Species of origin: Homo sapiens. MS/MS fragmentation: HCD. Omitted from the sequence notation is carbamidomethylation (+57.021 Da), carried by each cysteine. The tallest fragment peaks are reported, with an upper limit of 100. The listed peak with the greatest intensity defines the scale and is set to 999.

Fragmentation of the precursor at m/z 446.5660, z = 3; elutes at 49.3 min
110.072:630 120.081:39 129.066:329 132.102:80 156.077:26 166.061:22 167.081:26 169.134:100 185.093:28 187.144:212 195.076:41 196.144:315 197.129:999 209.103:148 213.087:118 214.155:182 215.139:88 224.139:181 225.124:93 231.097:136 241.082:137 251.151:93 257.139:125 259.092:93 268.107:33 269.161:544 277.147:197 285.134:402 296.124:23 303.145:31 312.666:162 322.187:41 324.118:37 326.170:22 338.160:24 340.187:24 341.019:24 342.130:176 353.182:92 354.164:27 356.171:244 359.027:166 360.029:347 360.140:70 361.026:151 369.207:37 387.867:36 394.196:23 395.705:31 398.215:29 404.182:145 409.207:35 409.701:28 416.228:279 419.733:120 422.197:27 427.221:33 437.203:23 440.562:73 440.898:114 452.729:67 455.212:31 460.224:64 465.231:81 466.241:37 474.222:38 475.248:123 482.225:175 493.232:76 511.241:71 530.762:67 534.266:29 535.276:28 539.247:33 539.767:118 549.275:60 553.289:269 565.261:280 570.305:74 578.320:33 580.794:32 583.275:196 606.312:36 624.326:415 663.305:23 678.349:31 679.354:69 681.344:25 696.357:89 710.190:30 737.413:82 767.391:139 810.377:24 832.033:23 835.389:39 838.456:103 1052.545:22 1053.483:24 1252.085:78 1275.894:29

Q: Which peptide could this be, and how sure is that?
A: QIEETLAHFHL
Conf.: 99%

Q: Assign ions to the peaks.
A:
- immonium H, 110.072
- immonium F, 120.081
- y1, 132.102
- internal TL-28, 187.144
- internal TL-18, 197.129
- internal AH, 209.103
- internal ET-18, 213.087
- a2, 214.155
- internal TL, 215.139
- b2-18, 224.139
- b2-17, 225.124
- internal ET, 231.097
- internal EE-18, 241.082
- y2-18, 251.151
- internal HF-28, 257.139
- internal EE, 259.092
- y2, 269.161
- y4^2, 277.147
- internal HF, 285.134
- y5^2, 312.666
- internal LAH, 322.187
- internal EET-18, 342.130
- b3-18, 353.182
- b3-17, 354.164
- internal AHF, 356.171
- internal EET, 360.140
- y6^2, 369.207
- y3, 416.228
- y7^2, 419.733
- internal HFH, 422.197
- parent-18^3, 440.562
- parent-17^3, 440.898
- b8-18^2, 452.729
- y8-18^2, 475.248
- b4-18, 482.225
- internal AHFH, 493.232
- b9^2, 535.276
- y9-18^2, 539.767
- y4, 553.289
- b5-18, 583.275
- y5, 624.326
- b6-18, 696.357
- y6, 737.413
- b7-18, 767.391
- y7, 838.456

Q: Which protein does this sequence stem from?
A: Hexokinase-1 (HK1, P19367), residues 469 to 479.

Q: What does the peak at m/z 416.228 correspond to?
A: Peak at m/z 416.228, assigned y3: the last 3 residues (FHL), charge 1+.

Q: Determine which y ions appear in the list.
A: y1, y2, y3, y4, y5, y6 and y7.